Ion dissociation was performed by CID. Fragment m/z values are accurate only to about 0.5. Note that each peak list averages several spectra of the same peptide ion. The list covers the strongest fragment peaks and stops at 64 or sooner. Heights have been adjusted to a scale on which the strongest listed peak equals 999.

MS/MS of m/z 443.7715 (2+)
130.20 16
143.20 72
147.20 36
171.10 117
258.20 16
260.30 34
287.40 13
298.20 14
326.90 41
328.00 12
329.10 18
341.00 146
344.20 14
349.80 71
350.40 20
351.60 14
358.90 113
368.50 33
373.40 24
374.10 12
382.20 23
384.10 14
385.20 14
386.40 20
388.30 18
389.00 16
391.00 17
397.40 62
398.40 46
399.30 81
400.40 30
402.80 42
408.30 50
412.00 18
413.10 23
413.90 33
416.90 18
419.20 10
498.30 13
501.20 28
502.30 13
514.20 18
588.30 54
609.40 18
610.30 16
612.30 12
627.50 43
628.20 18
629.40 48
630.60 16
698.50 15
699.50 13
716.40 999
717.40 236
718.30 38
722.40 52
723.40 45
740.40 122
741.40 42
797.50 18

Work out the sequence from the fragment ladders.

Precursor at m/z 443.7715 and 2+, hence neutral mass 885.528 Da.

Beginning at water plus a proton (19.018), read the y ions from the C-terminus:
y1 147.20: +128.18 = K/Q
y2 260.30: +113.10 = L/I
y3 373.40: +113.10 = L/I
y5 629.40: +256.00 = a mass that would fit K/Q + K/Q
y6 716.40: +87.00 = S
Intact peptide (MH+) less the final y ion: 170.14 = possibly A + V, or G + L/I (order not shown)

b ladder as read from the N-terminus, with a proton (1.007) as the base:
b2 171.10: +170.09 = possibly A + V, or G + L/I (order not shown)
b? 740.40: +569.30 = an unread stretch
Subtract the last b ion from the whole peptide (MH+, less water): 128.13 = K/Q

That gives [170.09]S[256.00]LL(K/Q); these steps do not settle the rest. Any L could be I.

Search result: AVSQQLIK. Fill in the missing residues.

Gap 170.09 -> AV (170.106)
Gap 256.00 -> QQ (256.117)
Calculated mass 885.528 Da; observed 885.528 Da.

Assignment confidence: high
Peak labels:
143.20 a2
147.20 y1
171.10 b2
260.30 y2
358.90 y6^2+
373.40 y3
399.30 y7-H2O^2+
408.30 y7^2+
629.40 y5
630.60 y5 13C
716.40 y6
717.40 y6 13C
722.40 b7-H2O
740.40 b7
741.40 b7 13C